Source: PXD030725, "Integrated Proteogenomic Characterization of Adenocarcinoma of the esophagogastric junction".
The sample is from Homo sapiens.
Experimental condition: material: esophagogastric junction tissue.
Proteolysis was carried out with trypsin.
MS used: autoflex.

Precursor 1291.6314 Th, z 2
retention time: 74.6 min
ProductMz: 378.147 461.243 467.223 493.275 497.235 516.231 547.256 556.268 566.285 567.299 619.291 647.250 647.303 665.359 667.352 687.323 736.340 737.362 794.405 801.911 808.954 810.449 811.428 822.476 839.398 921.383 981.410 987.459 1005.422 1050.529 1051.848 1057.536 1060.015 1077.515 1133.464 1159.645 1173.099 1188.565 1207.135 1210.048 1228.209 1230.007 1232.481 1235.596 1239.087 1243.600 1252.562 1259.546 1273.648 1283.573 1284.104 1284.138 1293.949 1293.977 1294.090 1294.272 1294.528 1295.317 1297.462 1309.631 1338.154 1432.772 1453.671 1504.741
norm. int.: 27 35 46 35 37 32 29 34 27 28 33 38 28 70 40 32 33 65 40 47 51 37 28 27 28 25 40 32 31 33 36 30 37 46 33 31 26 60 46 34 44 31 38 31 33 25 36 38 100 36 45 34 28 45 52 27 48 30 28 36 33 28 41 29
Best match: IHSEVVEDTEAVSAVQQLLDDER (prob. 0.90)
Modified residues: none | Formula: C108H176N30O43 | Calculated mass: 2581.2508 Da | Mass error: -1.0 ppm | Taxon: Homo sapiens | Residues the ladder does not order: I1-E4, D8-V12, S13-L18, L19-R23
Peak labels:
- 647.303: y5
- 1273.648: y11
- 467.223: b4
- 566.285: b5
- 665.359: b6
- 794.405: b7
- 1309.631: b12
- 839.398: b16-NH3++